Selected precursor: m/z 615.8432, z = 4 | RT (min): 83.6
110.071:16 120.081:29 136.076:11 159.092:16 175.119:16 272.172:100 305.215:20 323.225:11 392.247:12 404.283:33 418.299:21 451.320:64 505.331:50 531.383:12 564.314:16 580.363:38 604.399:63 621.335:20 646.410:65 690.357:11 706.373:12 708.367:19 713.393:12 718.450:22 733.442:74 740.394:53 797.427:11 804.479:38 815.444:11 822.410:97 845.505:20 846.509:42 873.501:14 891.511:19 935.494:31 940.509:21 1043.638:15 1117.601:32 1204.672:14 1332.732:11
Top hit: (tmtpro)-SLVEASSSGVSVLSLC(cam)EK(tmtpro) - very high, 99%
Modifications: a TMTpro tag on the N-terminus, carbamidomethylation on C16 and a TMTpro tag on K18
Precursor mass error: -0.1 ppm
Explained intensity: 39%
Bond coverage: 10 of 17
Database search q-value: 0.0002
From protein: Proliferation-associated protein 2G4 (Pa2g4, Q6AYD3)
Protein's organism: Rattus norvegicus
Precursor neutral mass: 2459.344 Da
Fragment matches:
  733.44 b4+
  451.32 y1+
  604.40 b3+
  740.39 y3+
  505.33 b2+
  580.36 y2+
  804.48 b5+
  940.51 y5+
  305.22 tag ion
  891.51 b6+
  873.50 b6-H2O+
  392.25 b1+

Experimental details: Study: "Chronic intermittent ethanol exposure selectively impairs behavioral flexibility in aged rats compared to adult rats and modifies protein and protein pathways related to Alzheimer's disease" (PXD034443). The biological material was derived from Rattus norvegicus. Sample details: material: hippocampus; time: aged (70 weeks old at start); tmt mix: ethanol gavage and water gavage rats; fraction: 7. Cleavage enzyme: trypsin. Spectra from Q Exactive HF.